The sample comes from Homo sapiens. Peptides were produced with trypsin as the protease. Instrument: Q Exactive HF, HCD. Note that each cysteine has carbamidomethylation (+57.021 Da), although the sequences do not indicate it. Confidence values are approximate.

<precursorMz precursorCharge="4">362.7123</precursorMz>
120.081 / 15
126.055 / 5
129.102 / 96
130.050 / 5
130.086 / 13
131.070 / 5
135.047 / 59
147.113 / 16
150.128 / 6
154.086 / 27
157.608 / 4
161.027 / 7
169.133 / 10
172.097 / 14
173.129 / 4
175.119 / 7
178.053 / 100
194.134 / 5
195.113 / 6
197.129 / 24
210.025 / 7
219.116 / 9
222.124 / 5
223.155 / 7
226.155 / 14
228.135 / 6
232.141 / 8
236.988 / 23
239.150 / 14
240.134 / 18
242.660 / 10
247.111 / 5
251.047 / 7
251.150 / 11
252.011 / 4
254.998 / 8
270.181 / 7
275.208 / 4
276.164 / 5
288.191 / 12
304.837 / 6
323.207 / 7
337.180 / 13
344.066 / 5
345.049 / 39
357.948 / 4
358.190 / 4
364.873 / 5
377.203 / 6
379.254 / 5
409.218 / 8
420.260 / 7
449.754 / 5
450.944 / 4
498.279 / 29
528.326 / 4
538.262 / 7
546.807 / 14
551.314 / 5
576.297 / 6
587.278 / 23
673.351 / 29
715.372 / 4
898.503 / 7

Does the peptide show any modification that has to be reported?
None to report.

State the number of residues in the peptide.
Number of residues: 14.

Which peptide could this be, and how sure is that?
{"VQKPPPKPGAATEK": 0.99}

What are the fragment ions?
y(1) 147.113, y(3) 377.203, y(6) 576.297, y(7) 673.351, y(7)++ 337.180, y(9) 898.503, y(9)++ 449.754, y(10)++ 498.279, y(11)++ 546.807, y(11)+++ 364.873, b(2) 228.135, y(1)-H2O 129.102, y(1)-NH3 130.086

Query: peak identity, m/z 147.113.
The peak at m/z 147.113 is assigned to y(1), which represents the last residue (K), charge 1+.